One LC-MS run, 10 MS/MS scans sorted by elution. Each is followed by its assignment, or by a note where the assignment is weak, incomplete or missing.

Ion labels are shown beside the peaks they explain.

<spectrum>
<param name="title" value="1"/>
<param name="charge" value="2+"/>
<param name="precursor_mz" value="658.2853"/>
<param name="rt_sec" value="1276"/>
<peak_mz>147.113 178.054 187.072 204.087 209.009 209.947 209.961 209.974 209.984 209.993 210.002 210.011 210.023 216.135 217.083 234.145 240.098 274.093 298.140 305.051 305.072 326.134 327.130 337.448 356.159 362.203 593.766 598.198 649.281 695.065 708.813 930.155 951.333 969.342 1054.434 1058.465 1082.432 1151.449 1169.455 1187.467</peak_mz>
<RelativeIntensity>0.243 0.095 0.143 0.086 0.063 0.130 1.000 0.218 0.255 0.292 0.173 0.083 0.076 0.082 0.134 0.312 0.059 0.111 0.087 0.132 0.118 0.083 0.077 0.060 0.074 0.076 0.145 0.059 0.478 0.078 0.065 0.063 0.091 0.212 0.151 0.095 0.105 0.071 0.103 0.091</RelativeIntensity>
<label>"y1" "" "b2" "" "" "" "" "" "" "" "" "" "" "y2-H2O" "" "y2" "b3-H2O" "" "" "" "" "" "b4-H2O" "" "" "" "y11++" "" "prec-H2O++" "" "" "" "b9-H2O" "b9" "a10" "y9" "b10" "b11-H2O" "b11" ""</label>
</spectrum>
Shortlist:
1. EGASEEETNLSK with a sodium ion in place of a proton (+21.982 Da); the site is not settled | 90%
Protein's organism: Mus musculus
Precursor neutral mass: 1314.556 Da

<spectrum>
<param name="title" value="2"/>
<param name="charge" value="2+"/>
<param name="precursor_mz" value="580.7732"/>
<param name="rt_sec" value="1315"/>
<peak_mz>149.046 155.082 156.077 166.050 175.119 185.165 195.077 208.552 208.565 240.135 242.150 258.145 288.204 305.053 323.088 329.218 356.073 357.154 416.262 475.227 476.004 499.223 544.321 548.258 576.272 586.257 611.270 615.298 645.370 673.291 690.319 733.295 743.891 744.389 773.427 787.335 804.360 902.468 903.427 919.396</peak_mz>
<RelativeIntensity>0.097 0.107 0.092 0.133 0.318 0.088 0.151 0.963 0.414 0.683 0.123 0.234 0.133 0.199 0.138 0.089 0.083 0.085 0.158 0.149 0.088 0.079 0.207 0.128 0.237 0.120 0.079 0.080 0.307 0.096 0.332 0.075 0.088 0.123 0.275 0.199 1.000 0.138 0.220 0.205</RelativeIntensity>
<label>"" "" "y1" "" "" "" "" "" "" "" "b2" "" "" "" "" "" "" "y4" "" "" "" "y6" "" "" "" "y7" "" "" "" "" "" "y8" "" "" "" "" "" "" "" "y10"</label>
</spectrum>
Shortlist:
1. LQSVM[Oxidation]SAAGSGH | 90%
Protein's organism: Mus musculus
Precursor neutral mass: 1159.532 Da

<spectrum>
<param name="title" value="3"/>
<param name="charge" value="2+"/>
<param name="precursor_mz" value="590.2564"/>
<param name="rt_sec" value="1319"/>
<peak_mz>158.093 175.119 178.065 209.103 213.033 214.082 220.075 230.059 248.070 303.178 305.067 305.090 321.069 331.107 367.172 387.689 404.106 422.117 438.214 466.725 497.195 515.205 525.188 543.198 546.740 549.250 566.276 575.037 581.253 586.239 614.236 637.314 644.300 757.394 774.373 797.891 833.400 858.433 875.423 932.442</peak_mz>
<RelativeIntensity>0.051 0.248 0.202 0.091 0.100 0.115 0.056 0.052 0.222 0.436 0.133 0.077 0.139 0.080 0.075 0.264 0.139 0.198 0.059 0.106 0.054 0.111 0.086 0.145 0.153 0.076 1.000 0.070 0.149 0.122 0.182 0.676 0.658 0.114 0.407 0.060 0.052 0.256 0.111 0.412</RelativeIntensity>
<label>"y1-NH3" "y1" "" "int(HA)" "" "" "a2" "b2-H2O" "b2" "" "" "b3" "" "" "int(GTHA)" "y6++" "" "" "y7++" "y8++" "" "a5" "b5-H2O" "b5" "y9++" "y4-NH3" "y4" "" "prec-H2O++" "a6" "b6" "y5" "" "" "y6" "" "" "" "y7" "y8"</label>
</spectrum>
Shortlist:
1. SC[Carbamidomethyl]GTHAPYMR | 99%
Protein's organism: Mus musculus
Precursor neutral mass: 1178.498 Da

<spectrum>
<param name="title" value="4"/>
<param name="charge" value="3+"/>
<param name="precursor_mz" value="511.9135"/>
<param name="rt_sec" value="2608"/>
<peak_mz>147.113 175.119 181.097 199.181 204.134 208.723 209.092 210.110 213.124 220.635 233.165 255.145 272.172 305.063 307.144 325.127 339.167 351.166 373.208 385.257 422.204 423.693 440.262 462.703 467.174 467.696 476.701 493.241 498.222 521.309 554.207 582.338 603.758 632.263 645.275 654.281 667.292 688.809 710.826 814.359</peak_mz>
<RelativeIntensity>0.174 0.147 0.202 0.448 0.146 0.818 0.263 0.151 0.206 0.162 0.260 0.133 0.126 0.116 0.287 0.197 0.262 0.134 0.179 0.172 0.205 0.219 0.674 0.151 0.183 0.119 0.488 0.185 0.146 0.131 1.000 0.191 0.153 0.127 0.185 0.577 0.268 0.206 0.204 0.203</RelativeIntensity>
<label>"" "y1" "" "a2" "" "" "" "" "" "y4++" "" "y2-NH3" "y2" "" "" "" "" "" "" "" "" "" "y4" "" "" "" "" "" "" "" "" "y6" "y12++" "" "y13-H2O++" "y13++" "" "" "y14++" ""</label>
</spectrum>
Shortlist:
1. ILTGSSEPEAAPAPR plus a calcium ion in place of two protons (+37.947 Da), site not determined | 90%
Protein's organism: Mus musculus
Precursor neutral mass: 1532.719 Da

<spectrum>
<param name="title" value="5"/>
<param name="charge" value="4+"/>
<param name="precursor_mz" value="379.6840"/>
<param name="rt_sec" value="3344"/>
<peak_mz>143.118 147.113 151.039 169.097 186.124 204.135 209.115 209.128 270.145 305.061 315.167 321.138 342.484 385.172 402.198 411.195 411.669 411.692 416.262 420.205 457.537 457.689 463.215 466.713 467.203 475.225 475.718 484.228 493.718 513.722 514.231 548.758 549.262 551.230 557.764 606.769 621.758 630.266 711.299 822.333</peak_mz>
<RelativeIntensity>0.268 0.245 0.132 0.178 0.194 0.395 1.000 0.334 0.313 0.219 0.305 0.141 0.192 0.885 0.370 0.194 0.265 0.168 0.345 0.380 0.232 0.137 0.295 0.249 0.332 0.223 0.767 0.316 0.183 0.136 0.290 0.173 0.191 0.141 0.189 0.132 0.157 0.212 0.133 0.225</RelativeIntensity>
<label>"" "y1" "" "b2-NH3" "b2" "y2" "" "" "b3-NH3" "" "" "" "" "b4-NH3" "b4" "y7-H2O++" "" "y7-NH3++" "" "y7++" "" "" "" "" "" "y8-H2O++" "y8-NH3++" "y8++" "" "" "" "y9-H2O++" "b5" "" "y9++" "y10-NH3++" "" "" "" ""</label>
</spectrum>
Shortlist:
1. KGTDFQLNQLEGK + a calcium ion in place of two protons (+37.947 Da) (site open) | 90%
Precursor neutral mass: 1514.707 Da

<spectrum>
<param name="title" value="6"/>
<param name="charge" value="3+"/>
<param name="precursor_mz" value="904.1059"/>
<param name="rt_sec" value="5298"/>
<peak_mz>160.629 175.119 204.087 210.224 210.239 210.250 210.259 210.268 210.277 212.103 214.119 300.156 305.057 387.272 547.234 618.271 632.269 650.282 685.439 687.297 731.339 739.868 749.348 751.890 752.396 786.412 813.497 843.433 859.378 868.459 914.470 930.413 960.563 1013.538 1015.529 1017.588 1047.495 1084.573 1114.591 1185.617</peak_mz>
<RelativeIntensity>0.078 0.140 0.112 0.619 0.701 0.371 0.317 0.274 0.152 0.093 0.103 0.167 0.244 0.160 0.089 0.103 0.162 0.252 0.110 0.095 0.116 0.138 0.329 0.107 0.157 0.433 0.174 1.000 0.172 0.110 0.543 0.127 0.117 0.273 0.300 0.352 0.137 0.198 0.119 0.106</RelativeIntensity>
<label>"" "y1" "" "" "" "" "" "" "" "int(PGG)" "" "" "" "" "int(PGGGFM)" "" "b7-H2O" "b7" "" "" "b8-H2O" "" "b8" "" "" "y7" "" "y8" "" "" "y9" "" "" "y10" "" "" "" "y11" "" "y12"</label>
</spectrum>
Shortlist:
1. SM[Oxidation]ATSGVVPGGGFMASATAVAGPEVQTGR as its M+1 isotope | 90%
Protein's organism: Mus musculus
Precursor neutral mass: 2709.296 Da (M+1 peak)

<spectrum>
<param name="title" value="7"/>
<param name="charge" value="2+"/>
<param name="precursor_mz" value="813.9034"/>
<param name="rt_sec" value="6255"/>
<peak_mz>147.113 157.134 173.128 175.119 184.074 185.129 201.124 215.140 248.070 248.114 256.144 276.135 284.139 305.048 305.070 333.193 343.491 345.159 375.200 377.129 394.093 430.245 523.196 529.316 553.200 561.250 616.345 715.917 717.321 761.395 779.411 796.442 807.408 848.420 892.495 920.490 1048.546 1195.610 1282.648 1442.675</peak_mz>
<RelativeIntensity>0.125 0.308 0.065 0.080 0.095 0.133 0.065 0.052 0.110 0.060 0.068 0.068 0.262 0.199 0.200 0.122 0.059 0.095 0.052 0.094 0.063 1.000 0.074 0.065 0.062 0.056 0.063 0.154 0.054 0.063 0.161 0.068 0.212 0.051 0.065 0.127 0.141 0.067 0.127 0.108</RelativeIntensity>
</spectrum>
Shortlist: none found
Precursor neutral mass: 1625.792 Da

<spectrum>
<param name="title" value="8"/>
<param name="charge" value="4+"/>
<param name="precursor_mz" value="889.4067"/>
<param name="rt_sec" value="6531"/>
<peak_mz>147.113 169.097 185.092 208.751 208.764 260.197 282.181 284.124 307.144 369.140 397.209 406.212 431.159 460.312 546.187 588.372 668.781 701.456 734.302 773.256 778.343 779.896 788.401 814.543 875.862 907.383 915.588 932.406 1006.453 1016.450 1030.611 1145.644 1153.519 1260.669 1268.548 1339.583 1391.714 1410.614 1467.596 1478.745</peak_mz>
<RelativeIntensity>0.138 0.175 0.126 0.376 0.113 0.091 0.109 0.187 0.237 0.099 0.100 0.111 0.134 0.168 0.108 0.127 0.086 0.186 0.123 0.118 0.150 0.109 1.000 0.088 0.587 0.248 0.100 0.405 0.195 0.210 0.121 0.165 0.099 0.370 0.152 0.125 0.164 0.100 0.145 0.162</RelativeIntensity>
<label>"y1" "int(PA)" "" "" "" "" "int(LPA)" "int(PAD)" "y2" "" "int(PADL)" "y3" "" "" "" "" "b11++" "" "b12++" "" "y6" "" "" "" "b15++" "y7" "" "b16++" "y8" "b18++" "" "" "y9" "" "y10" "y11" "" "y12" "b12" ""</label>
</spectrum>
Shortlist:
1. AHC[Carbamidomethyl]LSEVEH[Carbamidomethyl]DTMPADLPAIAADFVEDQEVC[Carbamidomethyl]K | 35%
2. AHC[Carbamidomethyl]LSE[Carbamidomethyl]VEHDTMPADLPAIAADFVEDQEVC[Carbamidomethyl]K | 10%
3. AHC[Carbamidomethyl]LSEVE[Carbamidomethyl]HDTMPADLPAIAADFVEDQEVC[Carbamidomethyl]K | 10%
4. AH[Carbamidomethyl]C[Carbamidomethyl]LSEVEHDTMPADLPAIAADFVEDQEVC[Carbamidomethyl]K | 5%
The fragments leave the site open.
Precursor neutral mass: 3553.598 Da

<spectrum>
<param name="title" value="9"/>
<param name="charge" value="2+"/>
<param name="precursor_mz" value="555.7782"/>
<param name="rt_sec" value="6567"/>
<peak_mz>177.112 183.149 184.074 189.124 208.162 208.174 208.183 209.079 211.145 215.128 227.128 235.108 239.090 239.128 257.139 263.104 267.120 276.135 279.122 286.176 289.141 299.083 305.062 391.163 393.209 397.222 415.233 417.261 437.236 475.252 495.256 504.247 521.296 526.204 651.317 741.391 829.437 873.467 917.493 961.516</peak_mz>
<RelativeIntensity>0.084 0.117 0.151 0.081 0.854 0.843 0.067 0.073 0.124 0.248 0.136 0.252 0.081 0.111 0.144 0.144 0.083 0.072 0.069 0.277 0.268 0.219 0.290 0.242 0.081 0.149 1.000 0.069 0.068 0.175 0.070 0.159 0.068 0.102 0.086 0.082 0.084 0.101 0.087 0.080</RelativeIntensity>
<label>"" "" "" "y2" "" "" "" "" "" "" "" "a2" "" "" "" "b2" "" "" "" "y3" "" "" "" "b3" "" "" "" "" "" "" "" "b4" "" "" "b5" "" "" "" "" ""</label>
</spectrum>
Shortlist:
1. DFQLFSSPLG | 99%
Protein's organism: Mus musculus
Precursor neutral mass: 1109.542 Da

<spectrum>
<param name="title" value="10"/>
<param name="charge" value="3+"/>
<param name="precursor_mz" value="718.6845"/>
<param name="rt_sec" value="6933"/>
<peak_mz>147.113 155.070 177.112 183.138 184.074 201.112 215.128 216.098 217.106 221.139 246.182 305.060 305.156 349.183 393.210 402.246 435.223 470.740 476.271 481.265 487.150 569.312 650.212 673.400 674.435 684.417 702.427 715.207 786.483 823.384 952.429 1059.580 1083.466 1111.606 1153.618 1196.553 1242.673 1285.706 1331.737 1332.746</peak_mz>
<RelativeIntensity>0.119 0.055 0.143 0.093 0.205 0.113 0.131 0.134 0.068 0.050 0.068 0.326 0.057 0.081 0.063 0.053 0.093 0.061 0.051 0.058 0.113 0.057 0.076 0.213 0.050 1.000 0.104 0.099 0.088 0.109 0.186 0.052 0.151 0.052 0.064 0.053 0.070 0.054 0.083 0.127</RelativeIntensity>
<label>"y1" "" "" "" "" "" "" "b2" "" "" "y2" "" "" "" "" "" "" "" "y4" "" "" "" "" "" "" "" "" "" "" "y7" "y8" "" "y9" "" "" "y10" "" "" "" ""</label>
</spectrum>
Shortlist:
1. SQVTQELTALMEDTMTEVK | 90%
Protein's organism: Mus musculus
Precursor neutral mass: 2153.032 Da

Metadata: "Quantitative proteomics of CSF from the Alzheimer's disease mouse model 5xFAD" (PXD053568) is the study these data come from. Derived from Mus musculus. 5 µL CSF digested with LysC/trypsin in ammonium bicarbonate with deoxycholate, reduced and alkylated, STAGE-tip C18 desalting; EASY-nLC 1000, 120 min gradient, Q Exactive HF, DDA and DIA; label-free quantification. The sample: material: cerebrospinal fluid. Enzymatic digestion was performed using trypsin. Fragment spectra were generated by HCD and measured on Q Exactive HF.